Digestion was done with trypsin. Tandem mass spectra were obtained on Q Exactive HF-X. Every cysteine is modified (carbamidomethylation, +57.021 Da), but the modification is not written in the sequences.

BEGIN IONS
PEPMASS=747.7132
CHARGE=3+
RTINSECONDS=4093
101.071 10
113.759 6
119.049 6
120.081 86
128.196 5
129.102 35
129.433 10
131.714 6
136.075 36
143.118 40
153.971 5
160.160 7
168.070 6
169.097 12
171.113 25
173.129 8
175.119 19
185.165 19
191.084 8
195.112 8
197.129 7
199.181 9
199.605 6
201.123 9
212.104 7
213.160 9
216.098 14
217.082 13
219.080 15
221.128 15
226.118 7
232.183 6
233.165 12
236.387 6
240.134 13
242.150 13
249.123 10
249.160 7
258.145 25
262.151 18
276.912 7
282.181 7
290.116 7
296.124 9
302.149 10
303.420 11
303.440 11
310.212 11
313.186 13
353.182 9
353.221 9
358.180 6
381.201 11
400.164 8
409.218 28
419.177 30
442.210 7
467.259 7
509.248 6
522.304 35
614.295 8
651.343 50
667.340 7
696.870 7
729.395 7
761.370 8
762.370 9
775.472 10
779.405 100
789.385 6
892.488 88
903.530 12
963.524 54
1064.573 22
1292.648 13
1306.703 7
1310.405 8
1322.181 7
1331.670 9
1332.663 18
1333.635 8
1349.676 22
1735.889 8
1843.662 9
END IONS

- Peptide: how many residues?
  The peptide has 21 residues.

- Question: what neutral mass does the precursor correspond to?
  The m/z less the proton mass (1.00728), all multiplied by 3, is 2240.118 Da.

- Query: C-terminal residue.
  Arginine [R].

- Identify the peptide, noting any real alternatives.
  GLSMAATFIGNNTAIQELFSR
Confidence in the match: 99%
Next best: none in contention

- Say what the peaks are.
  101.07 imm(Q)
120.08 imm(F)
143.12 a2
171.11 b2
173.13 int. LS-CO
175.12 y1
191.08 int. SM-CO
201.12 int. LS
216.10 int. NT
219.08 int. SM
221.13 int. TF-CO
240.13 b3-H2O
242.15 int. IQ
249.12 int. TF
258.15 b3
262.15 y2
290.12 int. SMA
313.19 int. AIQ
381.20 y6-H2O^2+
409.22 y3
442.21 b5-H2O
522.30 y4
614.30 b7-H2O
651.34 y5
761.37 b8-H2O
779.41 y6
892.49 y7
963.52 y8
1064.57 y9
1292.65 y11
1331.67 y12-H2O
1332.66 y12-NH3

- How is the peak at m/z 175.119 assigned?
  The ion at m/z 175.119 is y1, corresponding to the last residue (R), charge 1+.